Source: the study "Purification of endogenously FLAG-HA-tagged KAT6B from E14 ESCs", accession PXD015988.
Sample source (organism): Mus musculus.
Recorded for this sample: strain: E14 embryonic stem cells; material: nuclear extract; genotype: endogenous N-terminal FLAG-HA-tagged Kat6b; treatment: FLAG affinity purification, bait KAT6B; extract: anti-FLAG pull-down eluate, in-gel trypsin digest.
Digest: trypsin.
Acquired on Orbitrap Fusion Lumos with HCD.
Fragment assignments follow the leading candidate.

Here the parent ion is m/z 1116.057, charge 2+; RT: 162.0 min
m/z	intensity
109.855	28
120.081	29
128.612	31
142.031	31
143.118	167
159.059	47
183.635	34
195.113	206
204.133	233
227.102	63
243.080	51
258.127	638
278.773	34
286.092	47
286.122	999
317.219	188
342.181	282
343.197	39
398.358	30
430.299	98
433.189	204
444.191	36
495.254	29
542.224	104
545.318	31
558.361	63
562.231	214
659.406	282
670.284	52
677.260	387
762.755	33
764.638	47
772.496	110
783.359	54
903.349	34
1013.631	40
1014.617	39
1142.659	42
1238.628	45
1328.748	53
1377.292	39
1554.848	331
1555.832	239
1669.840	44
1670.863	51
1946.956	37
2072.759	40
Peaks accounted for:
immonium F 120.081
y2 204.133
int PE 227.102
a2 258.127
b2 286.122
y3 317.219
int ITQ 343.197
y4 430.299
b3 433.189
int PEWE 542.224
y5 558.361
b4 562.231
y6 659.406
int PEWEQ 670.284
b5 677.260
y7 772.496
b7 903.349
y9 1013.631
y10 1142.659
y11 1328.748
y13 1554.848
Peptide: (+26)-VC(cam)FEDPEWEQLITQLLGK (fairly confident, 90%)
Theoretical neutral mass: 2230.0980 Da; Explained intensity: 71%; Bonds covered: 13 of 17; Neutral mass: 2230.099 Da; Stretches of unproven order: V1-C2, P6-E7, Q10-L11, G17-K18